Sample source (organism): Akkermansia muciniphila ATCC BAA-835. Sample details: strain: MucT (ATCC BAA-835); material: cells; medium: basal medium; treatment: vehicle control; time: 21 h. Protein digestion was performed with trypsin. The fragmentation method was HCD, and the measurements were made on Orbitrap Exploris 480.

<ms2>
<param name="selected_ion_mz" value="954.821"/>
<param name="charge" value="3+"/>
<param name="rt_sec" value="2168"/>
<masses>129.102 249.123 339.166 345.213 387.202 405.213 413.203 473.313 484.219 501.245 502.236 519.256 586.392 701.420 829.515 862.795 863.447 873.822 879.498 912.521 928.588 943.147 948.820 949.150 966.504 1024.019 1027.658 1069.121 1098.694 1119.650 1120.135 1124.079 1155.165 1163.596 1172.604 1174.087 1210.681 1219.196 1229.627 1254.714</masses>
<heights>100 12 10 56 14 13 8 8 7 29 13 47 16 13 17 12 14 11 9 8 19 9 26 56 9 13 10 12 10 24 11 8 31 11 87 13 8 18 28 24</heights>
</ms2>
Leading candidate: EFKNPSLDMVETDEEAVVKDLKPTK (firm)
Bond coverage: 13 of 24 | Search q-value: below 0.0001 | Taxon: Akkermansia muciniphila
Identified fragments: y(1)-H2O at 129.102; a(2) at 249.123; y(3) at 345.213; b(3)-H2O at 387.202; b(3) at 405.213; internal-PSLD at 413.203; y(4) at 473.313; b(4)-H2O at 501.245; b(4)-NH3 at 502.236; b(4) at 519.256; y(5) at 586.392; y(6) at 701.420; y(7) at 829.515; y(8) at 928.588; p-H2O³⁺ at 948.820; p-NH3³⁺ at 949.150; y(17)²⁺ at 966.504; y(18)²⁺ at 1024.019; y(9) at 1027.658; y(10) at 1098.694; y(20)²⁺ at 1124.079; y(21)-H2O²⁺ at 1163.596; y(21)²⁺ at 1172.604; y(22)²⁺ at 1229.627